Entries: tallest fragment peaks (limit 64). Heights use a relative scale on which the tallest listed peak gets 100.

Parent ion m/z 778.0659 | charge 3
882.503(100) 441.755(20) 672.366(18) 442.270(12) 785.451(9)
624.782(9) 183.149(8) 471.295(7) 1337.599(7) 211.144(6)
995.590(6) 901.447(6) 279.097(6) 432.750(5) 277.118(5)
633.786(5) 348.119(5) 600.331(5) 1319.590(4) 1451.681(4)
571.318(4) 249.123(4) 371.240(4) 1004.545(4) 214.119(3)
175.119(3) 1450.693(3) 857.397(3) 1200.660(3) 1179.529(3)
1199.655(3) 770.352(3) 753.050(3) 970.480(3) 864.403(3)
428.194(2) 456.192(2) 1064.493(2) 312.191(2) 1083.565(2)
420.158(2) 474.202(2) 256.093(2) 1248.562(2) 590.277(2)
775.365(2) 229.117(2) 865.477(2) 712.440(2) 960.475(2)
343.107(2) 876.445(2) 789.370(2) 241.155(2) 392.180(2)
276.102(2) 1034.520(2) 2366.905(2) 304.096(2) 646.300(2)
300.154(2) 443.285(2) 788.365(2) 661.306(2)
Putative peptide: E[+14.0157]C[+57.0215]GIKGEIYDSALPLTEAPVR
Certainty: good
Mods: methylation on E1 and carbamidomethylation on C2
Elemental formula: C102H166N26O34S
Calculated monoisotopic mass: 2331.1780 Da
Bond coverage: 13 of 20
Protein: Succinyl-CoA ligase beta subunit (sucC1, O67330)
Position in protein: 381-401
Residues whose order the peaks leave open: E1-C2, G3-I4, K5-E7, Y9-D10, E17-A18, P19-V20
What each peak is:
- y1+, 175.119
- internal LP-CO, 183.149
- internal LP, 211.144
- a2+, 276.102
- internal YD, 279.097
- internal GEI, 300.154
- b2+, 304.096
- internal PLT, 312.191
- b3-H2O+, 343.107
- y3+, 371.240
- internal IYD, 392.180
- y8-H2O++, 432.750
- y8++, 441.755
- b4-H2O+, 456.192
- b4+, 474.202
- y5+, 571.318
- b10++, 590.277
- b11-H2O++, 624.782
- b11++, 633.786
- y6+, 672.366
- b7-H2O+, 770.352
- y7+, 785.451
- b7+, 788.365
- y8-NH3+, 865.477
- y8+, 882.503
- b8+, 901.447
- y9+, 995.590
- b10+, 1179.529
- b11-H2O+, 1248.562
- b12-H2O+, 1319.590
- b12+, 1337.599
- b13+, 1450.693

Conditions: Sample origin: Aquifex aeolicus. Cells lysed, total soluble and membrane proteins solubilised in 5% SDS, trypsin digested on S-Trap micro columns; nano-LC C18 (EASY-spray) on Q Exactive Plus, top-10 data-dependent acquisition, Proteome Discoverer/Sequest search. The proteins had been digested by trypsin. Fragmentation by HCD.